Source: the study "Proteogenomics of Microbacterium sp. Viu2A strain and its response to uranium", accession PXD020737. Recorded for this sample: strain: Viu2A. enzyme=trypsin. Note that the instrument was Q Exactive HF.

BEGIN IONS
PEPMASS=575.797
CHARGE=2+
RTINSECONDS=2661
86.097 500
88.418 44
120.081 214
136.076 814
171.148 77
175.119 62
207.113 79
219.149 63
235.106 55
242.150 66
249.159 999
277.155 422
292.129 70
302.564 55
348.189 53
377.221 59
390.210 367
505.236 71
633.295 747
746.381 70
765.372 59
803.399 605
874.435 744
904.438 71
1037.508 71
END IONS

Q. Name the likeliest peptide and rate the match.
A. LYAGLGADGSAR, 0.99

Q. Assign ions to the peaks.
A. 86.097 -> immonium L/I; 136.076 -> immonium Y; 175.119 -> y1; 207.113 -> internal YA-CO; 235.106 -> internal YA; 242.150 -> internal AGL; 249.159 -> a2; 277.155 -> b2; 292.129 -> internal YAG; 348.189 -> b3; 390.210 -> y4; 505.236 -> y5; 633.295 -> y7; 746.381 -> y8; 803.399 -> y9; 874.435 -> y10; 1037.508 -> y11

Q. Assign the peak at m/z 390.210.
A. The ion observed at m/z 390.210 is y4. It represents the last 4 residues (GSAR), charge 1+.

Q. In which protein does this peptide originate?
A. M18 family aminopeptidase (PWF71_14280, A0AAJ5VA27, Microbacterium maritypicum), residues 285 to 296; number of other genes with the same peptide: 3.